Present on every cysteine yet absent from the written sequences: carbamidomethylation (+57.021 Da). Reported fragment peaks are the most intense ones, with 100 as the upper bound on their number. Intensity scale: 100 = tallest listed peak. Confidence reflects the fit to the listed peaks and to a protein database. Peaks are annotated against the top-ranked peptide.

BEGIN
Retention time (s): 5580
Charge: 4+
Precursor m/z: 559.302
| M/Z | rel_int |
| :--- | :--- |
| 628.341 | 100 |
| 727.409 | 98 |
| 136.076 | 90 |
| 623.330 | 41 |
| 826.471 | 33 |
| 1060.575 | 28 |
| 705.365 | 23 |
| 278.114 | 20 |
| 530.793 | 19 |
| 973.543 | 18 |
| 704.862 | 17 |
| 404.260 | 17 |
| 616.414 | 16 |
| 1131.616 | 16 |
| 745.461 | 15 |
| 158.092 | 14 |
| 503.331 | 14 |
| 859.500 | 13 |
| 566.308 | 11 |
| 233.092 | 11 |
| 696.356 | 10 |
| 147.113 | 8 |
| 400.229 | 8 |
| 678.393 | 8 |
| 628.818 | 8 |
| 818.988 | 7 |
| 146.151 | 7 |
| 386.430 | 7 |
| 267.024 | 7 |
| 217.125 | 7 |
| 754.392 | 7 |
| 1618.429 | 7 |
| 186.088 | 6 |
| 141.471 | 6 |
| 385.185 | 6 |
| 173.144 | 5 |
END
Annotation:
imm(Y) 136.076
y1 147.113
internal NA-CO 158.092
internal NA 186.088
internal YN 278.114
b3 400.229
y3 404.260
y4 503.331
y9²⁺ 530.793
y10²⁺ 566.308
y5 616.414
y11²⁺ 623.330
b5 628.341
y12-NH3²⁺ 696.356
y12²⁺ 704.862
y12²⁺ iso1 705.365
b6 727.409
y6 745.461
y13²⁺ 754.392
b7 826.471
y7 859.500
y8 973.543
y9 1060.575
y10 1131.616
Possible peptides:
1. (+43.01)-SRIIDVVYNASNNELVRTK, 0.85
Elemental formula: C95H160N30O32
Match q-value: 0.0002
Residues the ladder does not order: S1-I3, I4-D5, R17-T18

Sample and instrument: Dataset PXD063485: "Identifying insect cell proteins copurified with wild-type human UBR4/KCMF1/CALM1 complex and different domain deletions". Taxon: Trichoplusia ni. Experimental condition: strain: High Five cells; material: purified recombinant human UBR4/KCMF1/CALM1 complex with copurified insect proteins; extract: HisTrap affinity and size-exclusion purification. The digesting enzyme was trypsin. Data were collected with HCD fragmentation on Orbitrap Exploris 480.